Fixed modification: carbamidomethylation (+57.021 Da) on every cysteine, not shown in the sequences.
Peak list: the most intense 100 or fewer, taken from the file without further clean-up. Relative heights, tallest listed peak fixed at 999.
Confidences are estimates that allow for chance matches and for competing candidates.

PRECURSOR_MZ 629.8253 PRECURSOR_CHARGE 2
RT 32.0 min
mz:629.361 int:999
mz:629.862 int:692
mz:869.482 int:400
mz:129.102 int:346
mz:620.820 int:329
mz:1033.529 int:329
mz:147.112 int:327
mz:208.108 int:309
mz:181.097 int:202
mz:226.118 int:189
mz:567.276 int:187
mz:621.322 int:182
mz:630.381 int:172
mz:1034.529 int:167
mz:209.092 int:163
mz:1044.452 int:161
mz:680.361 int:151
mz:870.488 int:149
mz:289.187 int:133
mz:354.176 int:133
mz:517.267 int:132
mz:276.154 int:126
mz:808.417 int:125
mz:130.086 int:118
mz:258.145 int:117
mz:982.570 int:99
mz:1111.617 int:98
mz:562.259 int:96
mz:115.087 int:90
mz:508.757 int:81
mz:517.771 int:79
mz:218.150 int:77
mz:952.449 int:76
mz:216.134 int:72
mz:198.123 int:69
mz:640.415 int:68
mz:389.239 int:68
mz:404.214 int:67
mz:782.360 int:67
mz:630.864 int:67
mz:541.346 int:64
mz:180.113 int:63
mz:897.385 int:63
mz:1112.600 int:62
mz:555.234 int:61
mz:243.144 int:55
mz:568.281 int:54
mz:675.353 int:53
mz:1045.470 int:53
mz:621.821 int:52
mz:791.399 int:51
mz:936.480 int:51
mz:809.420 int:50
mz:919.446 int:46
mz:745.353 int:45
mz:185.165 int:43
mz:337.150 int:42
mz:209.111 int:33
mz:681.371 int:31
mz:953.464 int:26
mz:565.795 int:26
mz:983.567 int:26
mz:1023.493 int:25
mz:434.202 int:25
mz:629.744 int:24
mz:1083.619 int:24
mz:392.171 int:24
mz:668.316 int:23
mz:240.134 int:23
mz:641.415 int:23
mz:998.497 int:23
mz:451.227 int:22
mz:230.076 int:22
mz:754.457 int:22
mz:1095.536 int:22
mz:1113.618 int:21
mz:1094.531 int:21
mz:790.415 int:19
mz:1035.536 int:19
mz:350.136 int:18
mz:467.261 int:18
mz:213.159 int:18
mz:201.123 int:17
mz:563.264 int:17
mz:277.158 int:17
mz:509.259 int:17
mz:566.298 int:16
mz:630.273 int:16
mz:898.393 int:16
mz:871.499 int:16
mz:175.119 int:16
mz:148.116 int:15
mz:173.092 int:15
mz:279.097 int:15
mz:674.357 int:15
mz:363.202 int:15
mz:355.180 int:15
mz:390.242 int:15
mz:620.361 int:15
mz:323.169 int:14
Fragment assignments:
147.11: y1
218.15: y2
289.19: y3
404.21: y4
567.28: y5
680.36: y6
808.42: y7
936.48: y8
1033.53: y9
517.27: y9(2+)
565.80: y10(2+)
226.12: b2
323.17: b3
451.23: b4
129.10: y1-18
130.09: y1-17
201.12: y2-17
790.42: y7-18
791.40: y7-17
919.45: y8-17
508.76: y9-17(2+)
208.11: b2-18
209.09: b2-17
434.20: b4-17
562.26: b5-17
674.36: b6-18
952.45: b8-18
1023.49: b9-18
1094.53: b10-18
198.12: a2
620.82: parent-18(2+)
279.10: YD internal
350.14: YDA internal
354.18: PQQ internal
467.26: PQQI internal
745.35: PQQIYD internal
148.12: y1 iso1
209.11: b2-18 iso1
355.18: PQQ internal iso1
509.26: y9-17(2+) iso1
517.77: y9(2+) iso1
563.26: b5-17 iso1
566.30: y10(2+) iso1
568.28: y5 iso1
621.32: parent-18(2+) iso1
621.82: parent-18(2+) iso2
681.37: y6 iso1
809.42: y7 iso1
1034.53: y9 iso1
1035.54: y9 iso2
1095.54: b10-18 iso1
Match: QPPQQIYDAAK, 0.99
Modified residues: none; Calculated mass: 1257.6354 Da; Bond coverage: 10 of 10; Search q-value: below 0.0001
Likely co-fragmented peptide: RLVTAVNDIEK/2 at m/z 629.36, with y2 276.15, y3 389.24, b5 541.35, b6 640.42, b7 754.46, b8 869.48, b9 982.57

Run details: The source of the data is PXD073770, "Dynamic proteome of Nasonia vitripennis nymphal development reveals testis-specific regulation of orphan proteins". Taxonomy: Nasonia vitripennis. Proteolytic enzyme: trypsin. The data come from Q Exactive HF.